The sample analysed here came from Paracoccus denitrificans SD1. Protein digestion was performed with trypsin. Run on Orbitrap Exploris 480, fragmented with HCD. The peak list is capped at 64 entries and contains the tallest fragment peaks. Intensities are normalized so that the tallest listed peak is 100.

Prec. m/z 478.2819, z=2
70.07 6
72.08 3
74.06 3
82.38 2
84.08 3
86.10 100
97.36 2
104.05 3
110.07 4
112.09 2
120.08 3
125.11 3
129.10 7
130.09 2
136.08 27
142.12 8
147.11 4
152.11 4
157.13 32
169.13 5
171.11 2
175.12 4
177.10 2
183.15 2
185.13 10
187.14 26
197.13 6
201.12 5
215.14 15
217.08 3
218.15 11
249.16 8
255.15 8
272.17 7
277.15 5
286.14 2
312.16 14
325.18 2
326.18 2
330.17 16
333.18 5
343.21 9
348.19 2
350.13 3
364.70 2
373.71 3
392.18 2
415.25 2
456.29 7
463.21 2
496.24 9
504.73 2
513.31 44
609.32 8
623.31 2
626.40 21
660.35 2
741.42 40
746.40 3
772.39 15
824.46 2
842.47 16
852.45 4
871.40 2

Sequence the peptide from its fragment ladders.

Charge 2+ and m/z 478.2819 put the neutral mass of the precursor at 954.549 Da.

y series read C-terminus first; origin at water plus a proton (19.018):
y1 175.12: +156.10 = R
y2 272.17: +97.05 = P
y3 343.21: +71.04 = A
y4 456.29: +113.08 = L/I
y5 513.31: +57.02 = G
y6 626.40: +113.09 = L/I
y7 741.42: +115.02 = D
y8 842.47: +101.05 = T
From the last y ion up to MH+: 113.09 = L/I

In the b series, reading runs from the N-terminus and begins at a proton (1.007):
b2 215.14: +214.13 = maybe L/I + T; order not shown
b3 330.17: +115.03 = D

LTDLGLAPR matches; calculated mass 954.550 Da. The ladders do not distinguish L from I.

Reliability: 99%
Explained peaks: 70.07 [P immonium] | 74.06 [T immonium] | 86.10 [L/I immonium] | 112.09 [R-NH3 immonium] | 171.11 [internal LG] | 175.12 [y1] | 187.14 [a2] | 197.13 [b2-H2O] | 215.14 [b2] | 217.08 [internal TD] | 255.15 [y2-NH3] | 272.17 [y2] | 286.14 [internal DLG] | 312.16 [b3-H2O] | 326.18 [y3-NH3] | 330.17 [b3] | 343.21 [y3] | 456.29 [y4] | 513.31 [y5] | 626.40 [y6] | 741.42 [y7] | 824.46 [y8-H2O] | 842.47 [y8]
Another precursor seems to contribute: ALYLYDAK (2+, m/z 478.76): 147.11 [y1] | 185.13 [b2] | 218.15 [y2] | 333.18 [y3] | 348.19 [b3] | 496.24 [y4] | 609.32 [y5] | 772.39 [y6]